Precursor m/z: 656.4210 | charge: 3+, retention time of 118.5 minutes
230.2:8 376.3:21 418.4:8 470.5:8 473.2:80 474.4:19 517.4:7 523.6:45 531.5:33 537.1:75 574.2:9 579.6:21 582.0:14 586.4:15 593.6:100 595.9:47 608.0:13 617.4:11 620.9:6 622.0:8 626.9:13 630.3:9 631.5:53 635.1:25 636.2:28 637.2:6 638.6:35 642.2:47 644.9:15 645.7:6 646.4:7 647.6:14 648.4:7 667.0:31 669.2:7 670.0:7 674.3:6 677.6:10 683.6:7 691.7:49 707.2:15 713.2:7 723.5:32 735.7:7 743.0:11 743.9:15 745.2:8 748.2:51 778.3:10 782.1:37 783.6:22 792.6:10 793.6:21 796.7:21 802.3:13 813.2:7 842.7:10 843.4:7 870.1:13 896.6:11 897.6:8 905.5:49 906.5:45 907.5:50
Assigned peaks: 376.3 [y1 +K[TMT6plex]], 473.2 [y2 +P], 586.4 [y3 +I], 813.2 [y10^2], 537.1 [b5^2], 593.6 [b6^2 +L], 642.2 [b7^2 +P], 691.7 [b8^2 +V], 748.2 [b9^2 +I], 796.7 [b10^2 +P], 474.4 [y2 isotope]
Call: [TMT6plex]-LNK[TMT6plex]EELPVIPK[TMT6plex]
Match confidence: 0.99
Modified residues: a TMT 6/10/11-plex tag on the N-terminus, a TMT 6/10/11-plex tag on K3 and a TMT 6/10/11-plex tag on K11; Formula: C83[13C]12H162N17[15N]3O23; Explained intensity: 34%; Backbone bonds with an ion: 7 of 10; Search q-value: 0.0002; Protein: Coiled-coil domain-containing protein 86 (CCDC86, Q9H6F5); Residues: 227-237; Species: Homo sapiens; Residues the ladder does not order: N2-E5

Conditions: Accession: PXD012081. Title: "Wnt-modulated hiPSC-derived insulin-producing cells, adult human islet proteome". Biological source: Homo sapiens. Sample details: run type: fraction series; material: hiPSC-derived pancreatic endocrine cells and adult pancreatic islets (mixed in TMT pool); extract: basic pH reversed-phase peptide fraction. Enzyme used for proteolysis: trypsin. Fragmentation by CID; spectra measured on Orbitrap Fusion. Fragment m/z values are accurate only to about 0.5.